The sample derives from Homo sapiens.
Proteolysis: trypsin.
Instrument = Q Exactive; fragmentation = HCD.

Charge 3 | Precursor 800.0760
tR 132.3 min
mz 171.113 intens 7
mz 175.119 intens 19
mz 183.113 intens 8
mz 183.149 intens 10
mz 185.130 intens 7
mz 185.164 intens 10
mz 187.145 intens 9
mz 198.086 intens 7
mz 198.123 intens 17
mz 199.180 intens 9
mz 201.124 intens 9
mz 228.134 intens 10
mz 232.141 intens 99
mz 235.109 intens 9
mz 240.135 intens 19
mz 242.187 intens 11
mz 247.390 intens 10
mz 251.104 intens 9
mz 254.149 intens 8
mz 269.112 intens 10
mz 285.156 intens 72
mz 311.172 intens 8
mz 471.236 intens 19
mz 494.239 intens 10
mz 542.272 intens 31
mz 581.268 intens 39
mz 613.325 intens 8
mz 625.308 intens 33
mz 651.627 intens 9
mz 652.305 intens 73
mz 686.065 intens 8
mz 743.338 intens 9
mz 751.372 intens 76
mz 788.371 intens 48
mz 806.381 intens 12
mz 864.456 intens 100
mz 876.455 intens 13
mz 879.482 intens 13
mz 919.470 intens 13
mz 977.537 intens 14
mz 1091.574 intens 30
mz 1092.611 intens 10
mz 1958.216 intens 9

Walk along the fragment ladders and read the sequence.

The precursor m/z of 800.0760 at charge 3+ translates to a neutral mass of 2397.206 Da.

y series, read from the C-terminus, beginning at water plus a proton (19.018):
y1 175.119: +156.101 = R
y2 232.141: +57.022 = G
y4 494.239: +262.098 = a gap consistent with D + F, or M + M
y5 581.268: +87.029 = S
y6 652.305: +71.037 = A
y7 751.372: +99.067 = V
y8 864.456: +113.084 = L/I
y9 977.537: +113.081 = L/I
y10 1091.574: +114.037 = N
Taking the last y ion from MH+ leaves 1306.64 = a gap, not read here

b ladder, starting at 1.007 for a proton, read from the N-terminus:
b1 171.113: +170.106 = L/I with the terminal +57.02
b2 285.156: +114.043 = N
b3 471.236: +186.080 = W
b4 542.272: +71.036 = A
b6 806.381: +264.109 = a gap consistent with T + Y
b7 919.470: +113.089 = L/I

Given the precursor mass, the b ion at 919.470 and the y ion at 1091.574 break bonds that are 388.18 apart: a gap, not read here

The steps fix (cam)-LNWA<264.109>L<388.18>NLLVAS<262.098>GR, where a mass stands for residues that they leave open. I and L are not distinguished.

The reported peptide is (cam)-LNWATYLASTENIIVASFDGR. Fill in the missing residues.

TY accounts for the 264.109 gap (calc. 264.111).
ASTE accounts for the 388.18 gap (calc. 388.159).
FD accounts for the 262.098 gap (calc. 262.095).
Peptide mass: 2397.196 Da (calculated).

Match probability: 90%
Peak assignments:
171.113: b1
175.119: y1
185.130: internal-LA
228.134: internal-NI
232.141: y2
235.109: internal-SF
285.156: b2
471.236: b3
494.239: y4
542.272: b4
581.268: y5
625.308: b5-H2O
652.305: y6
751.372: y7
788.371: b6-H2O
806.381: b6
864.456: y8
919.470: b7
977.537: y9
1091.574: y10